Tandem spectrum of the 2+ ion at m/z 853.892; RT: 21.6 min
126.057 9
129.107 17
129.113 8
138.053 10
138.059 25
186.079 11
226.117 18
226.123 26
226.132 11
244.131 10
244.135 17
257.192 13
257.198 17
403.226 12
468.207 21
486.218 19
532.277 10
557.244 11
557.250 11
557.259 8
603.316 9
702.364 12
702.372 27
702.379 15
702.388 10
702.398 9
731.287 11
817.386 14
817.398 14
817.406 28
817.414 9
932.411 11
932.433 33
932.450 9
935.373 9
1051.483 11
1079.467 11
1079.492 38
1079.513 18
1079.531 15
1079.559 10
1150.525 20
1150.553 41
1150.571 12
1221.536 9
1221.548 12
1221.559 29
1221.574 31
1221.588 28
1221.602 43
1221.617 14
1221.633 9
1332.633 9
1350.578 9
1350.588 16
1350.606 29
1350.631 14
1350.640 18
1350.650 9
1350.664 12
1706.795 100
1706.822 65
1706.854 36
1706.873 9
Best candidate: [Acetyl]-ADKEAAFDDAVEERV (0.98)
PTMs: acetylation on the N-terminus
Chemical formula: C72H111N19O29
Calculated mass: 1705.7795 Da
Explained intensity: 32%
From protein: Histone-binding protein RBBP4 (RBBP4, Q09028)
Residues: 2-16
Protein's organism: Homo sapiens
Precursor neutral mass: 1705.769 Da
Residues the ladder does not order: A1-K3, A10-V11, E13-V15
Fragment annotation: 403.226 is y3 +ERV, 532.277 is y4 +E, 702.379 is y6 +AV, 817.406 is y7 +D, 932.433 is y8 +D, 1079.492 is y9 +F, 1150.525 is y10 +A, 1221.574 is y11 +A, 1350.606 is y12 +E, 486.218 is b4, 557.259 is b5 +A, 1332.633 is y12-H2O, 468.207 is b4-H2O, 1706.795 is parent, 129.113 is immonium R

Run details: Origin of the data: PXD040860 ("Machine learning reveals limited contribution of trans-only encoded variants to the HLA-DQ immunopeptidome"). Organism: Homo sapiens. Experimental condition: run type: fraction series; strain: IHW09084; material: HLA-homozygous B lymphoblastoid cells; medium: RPMI with 15% fetal bovine serum and sodium pyruvate; extract: HLA-DQ-bound peptides (SPVL3 antibody affinity eluate); fraction: RP-HPLC fraction 21. Digestion: none; peptides measured without protease treatment. The instrument in this experiment was TripleTOF 5600.